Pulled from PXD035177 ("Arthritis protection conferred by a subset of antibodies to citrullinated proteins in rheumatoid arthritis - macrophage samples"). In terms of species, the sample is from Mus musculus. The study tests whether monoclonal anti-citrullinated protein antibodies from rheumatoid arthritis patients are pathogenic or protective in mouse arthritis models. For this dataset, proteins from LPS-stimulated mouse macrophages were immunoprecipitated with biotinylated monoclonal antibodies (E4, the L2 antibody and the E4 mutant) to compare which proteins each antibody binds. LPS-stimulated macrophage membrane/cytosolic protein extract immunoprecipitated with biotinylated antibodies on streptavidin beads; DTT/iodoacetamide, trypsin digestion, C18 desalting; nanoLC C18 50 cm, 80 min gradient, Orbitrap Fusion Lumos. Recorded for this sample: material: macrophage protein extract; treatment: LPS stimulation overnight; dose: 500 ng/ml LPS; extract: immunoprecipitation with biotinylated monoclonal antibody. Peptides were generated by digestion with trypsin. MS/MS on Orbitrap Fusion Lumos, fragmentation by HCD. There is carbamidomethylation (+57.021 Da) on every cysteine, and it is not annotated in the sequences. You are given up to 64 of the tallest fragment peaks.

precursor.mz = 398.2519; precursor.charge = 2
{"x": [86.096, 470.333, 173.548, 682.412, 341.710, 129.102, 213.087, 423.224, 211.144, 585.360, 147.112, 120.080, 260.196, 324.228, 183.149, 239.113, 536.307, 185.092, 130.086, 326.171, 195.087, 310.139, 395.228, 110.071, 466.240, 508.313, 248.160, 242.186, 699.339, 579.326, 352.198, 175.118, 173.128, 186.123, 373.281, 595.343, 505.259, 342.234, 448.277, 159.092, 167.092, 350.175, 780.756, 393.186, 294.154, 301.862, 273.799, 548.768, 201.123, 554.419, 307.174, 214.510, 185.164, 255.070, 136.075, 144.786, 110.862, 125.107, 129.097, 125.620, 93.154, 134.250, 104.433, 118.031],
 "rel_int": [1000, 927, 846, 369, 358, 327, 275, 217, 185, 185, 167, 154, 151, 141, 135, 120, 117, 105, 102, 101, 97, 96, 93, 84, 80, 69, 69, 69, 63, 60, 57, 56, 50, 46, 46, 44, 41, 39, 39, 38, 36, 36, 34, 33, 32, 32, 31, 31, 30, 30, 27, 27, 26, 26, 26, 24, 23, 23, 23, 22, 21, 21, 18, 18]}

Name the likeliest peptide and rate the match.
LPDPLLK, probability 99%

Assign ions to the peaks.
86.096 L/I immonium
129.102 y1-H2O+
130.086 y1-NH3+
147.112 y1+
183.149 a2+
185.092 int. PD-CO
211.144 b2+
213.087 int. PD
242.186 y2-H2O+
260.196 y2+
310.139 int. PDP
324.228 int. PLL
326.171 b3+
341.710 y6++
373.281 y3+
395.228 a4+
423.224 b4+
470.333 y4+
508.313 a5+
536.307 b5+
585.360 y5+
682.412 y6+

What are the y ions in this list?
y1, y2, y3, y4, y5 and y6.